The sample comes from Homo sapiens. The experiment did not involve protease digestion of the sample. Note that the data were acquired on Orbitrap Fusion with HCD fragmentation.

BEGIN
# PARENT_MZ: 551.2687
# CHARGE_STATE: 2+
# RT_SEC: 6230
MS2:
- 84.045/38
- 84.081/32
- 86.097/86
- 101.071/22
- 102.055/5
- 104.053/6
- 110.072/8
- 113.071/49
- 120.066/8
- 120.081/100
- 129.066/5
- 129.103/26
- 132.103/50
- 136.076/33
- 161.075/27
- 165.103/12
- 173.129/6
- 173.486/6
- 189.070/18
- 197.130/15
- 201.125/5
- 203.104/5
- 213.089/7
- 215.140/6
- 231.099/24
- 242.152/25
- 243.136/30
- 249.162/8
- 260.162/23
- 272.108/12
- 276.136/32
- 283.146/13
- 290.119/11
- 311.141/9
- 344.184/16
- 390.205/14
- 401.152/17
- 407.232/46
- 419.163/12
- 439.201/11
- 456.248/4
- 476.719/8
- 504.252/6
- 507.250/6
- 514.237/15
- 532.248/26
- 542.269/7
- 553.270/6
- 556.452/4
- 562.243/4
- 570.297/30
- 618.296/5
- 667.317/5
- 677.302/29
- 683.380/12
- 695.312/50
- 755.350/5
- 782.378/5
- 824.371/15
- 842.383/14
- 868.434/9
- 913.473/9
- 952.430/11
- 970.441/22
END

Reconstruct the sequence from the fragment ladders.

At charge 2+, a precursor m/z of 551.2687 gives a neutral mass of 1100.523 Da.

The y ladder begins at 19.018 (water plus a proton) and is read from the C-terminus:
y1 132.103: +113.085 = L/I
y2 260.162: +128.059 = Q
y3 407.232: +147.070 = F
y4 570.297: +163.065 = Y
y5 683.380: +113.083 = L/I
y7 913.473: +230.093 = a gap consistent with E + T, or M + V
From the end of the y ladder to the whole peptide (MH+): 188.06 = a gap consistent with G + M

From the N-terminus, the b series, with one proton (1.007) as its origin:
b2 189.070: +188.063 = a gap consistent with G + M, or S + T
b3 290.119: +101.049 = T
b4 419.163: +129.044 = E
b5 532.248: +113.085 = L/I
b6 695.312: +163.064 = Y
b7 842.383: +147.071 = F
b8 970.441: +128.058 = Q
Taking water and the last b ion from MH+ leaves 113.08 = L/I

Together the steps give [gap 188.063]TELYFQL, with each open stretch written as its mass. Mass does not tell L from I, so L stands for either.

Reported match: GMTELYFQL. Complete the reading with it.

188.063: GM, 188.062 by calculation
Peptide mass: 1100.521 Da (calculated).

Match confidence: secure
Annotation:
| m/z | ion |
|---|---|
| 84.045 | immonium E-H2O |
| 86.097 | immonium L/I |
| 101.071 | immonium Q |
| 102.055 | immonium E |
| 104.053 | immonium M |
| 120.081 | immonium F |
| 132.103 | y1 |
| 136.076 | immonium Y |
| 161.075 | a2 |
| 189.070 | b2 |
| 203.104 | int. TE-CO |
| 213.089 | int. TE-H2O |
| 231.099 | int. TE |
| 242.152 | y2-H2O |
| 243.136 | y2-NH3 |
| 260.162 | y2 |
| 272.108 | b3-H2O |
| 276.136 | int. FQ |
| 283.146 | int. YF-CO |
| 290.119 | b3 |
| 311.141 | int. YF |
| 344.184 | int. TEL |
| 390.205 | y3-NH3 |
| 401.152 | b4-H2O |
| 407.232 | y3 |
| 419.163 | b4 |
| 439.201 | int. YFQ |
| 504.252 | a5 |
| 507.250 | int. TELY |
| 514.237 | b5-H2O |
| 532.248 | b5 |
| 542.269 | precursor-H2O++ |
| 553.270 | y4-NH3 |
| 570.297 | y4 |
| 667.317 | a6 |
| 677.302 | b6-H2O |
| 683.380 | y5 |
| 695.312 | b6 |
| 824.371 | b7-H2O |
| 842.383 | b7 |
| 913.473 | y7 |
| 952.430 | b8-H2O |
| 970.441 | b8 |